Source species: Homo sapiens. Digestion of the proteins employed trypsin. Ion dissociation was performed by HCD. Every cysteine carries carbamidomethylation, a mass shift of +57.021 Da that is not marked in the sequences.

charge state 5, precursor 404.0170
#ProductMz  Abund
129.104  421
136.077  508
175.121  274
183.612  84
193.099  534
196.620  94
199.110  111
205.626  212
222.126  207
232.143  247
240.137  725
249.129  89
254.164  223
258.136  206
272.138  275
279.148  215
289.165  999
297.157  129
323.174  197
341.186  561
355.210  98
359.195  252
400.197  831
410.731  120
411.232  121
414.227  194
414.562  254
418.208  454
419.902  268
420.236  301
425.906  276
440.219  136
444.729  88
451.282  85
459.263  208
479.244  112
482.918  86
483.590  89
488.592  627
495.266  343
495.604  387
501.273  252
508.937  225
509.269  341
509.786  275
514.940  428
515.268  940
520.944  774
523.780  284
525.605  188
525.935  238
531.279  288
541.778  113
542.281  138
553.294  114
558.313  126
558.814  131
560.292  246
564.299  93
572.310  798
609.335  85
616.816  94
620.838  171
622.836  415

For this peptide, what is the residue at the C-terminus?
Residue: arginine (R).

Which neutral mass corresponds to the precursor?
2015.049 Da, the result of (m/z minus 1.00728) times 5.

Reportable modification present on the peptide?
None.

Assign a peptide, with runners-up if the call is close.
EKTPPRPQGQRPEPENR 99%

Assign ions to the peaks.
m/z 175.121: y1
m/z 289.165: y2
m/z 418.208: y3
m/z 515.268: y4
m/z 258.136: y4++
m/z 541.778: y9++
m/z 488.592: y12+++
m/z 520.944: y13+++
m/z 359.195: b3
m/z 355.210: b6++
m/z 425.906: b11+++
m/z 501.273: b13+++
m/z 272.138: y2-NH3
m/z 400.197: y3-H2O
m/z 249.129: y4-H2O++
m/z 240.137: b2-H2O
m/z 341.186: b3-H2O
m/z 542.281: y9++ isotope

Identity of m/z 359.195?
The ion b3 gives the peak at m/z 359.195; it corresponds to the first 3 residues (EKT), charge 1+.

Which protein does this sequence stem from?
E3 ubiquitin-protein ligase RNF185 (RNF185, Q96GF1), residues 104 to 120.